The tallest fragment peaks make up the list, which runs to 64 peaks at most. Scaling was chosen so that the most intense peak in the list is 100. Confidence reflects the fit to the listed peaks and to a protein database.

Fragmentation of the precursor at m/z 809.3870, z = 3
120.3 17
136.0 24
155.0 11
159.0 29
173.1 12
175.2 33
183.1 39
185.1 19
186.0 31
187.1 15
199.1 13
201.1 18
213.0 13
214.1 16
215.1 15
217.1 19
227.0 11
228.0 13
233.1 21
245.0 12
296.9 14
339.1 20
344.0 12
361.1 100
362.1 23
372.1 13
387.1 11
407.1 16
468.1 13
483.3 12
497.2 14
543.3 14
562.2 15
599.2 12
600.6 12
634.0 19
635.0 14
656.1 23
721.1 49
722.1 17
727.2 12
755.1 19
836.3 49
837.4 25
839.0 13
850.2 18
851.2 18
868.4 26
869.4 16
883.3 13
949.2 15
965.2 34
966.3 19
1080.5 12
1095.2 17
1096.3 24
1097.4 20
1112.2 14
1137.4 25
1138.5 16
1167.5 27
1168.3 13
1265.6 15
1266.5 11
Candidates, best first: {"NVTFHGVLLDAFFN(+0.98)ESSADWR": "90%"}
Calculated monoisotopic mass: 2425.1339 Da | Mass error: +2.2 ppm | Bond coverage: 14 of 20 | Protein match: Fatty acid synthase (FASN, P49327) | Protein positions: 1788-1808 | Taxon: Homo sapiens | Stretches of unproven order: N1-V2, T3-H5, L9-D10, S17-D19
Fragment matches: 159.0 is W immonium | 175.2 is y1 | 186.0 is a2 | 214.1 is b2 | 296.9 is b3-H2O | 344.0 is y2-NH3 | 361.1 is y2 | 362.1 is y2+i | 483.3 is y8^2 | 599.2 is b5 | 634.0 is y5 | 656.1 is b6 | 721.1 is y6 | 722.1 is y6+i | 727.2 is a7 | 755.1 is b7 | 836.3 is y14^2 | 850.2 is y7 | 851.2 is b8-NH3 | 868.4 is b8 | 869.4 is b8+i | 965.2 is y8 | 966.3 is y8+i | 1095.2 is y9-NH3 | 1096.3 is b10 | 1097.4 is b10+i | 1112.2 is y9 | 1167.5 is b11 | 1168.3 is b11+i

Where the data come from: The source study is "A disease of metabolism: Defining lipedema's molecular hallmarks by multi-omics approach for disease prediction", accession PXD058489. Sample species: Homo sapiens. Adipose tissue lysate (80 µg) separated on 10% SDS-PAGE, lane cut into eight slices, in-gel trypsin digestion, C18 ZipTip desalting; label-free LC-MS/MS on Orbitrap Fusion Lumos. The sample: run type: fraction series; material: subcutaneous adipose tissue; fraction: gel slice 1. For digestion, trypsin was used. Spectrometer: Orbitrap Fusion Lumos. Fragment tolerance: 0.5 m/z.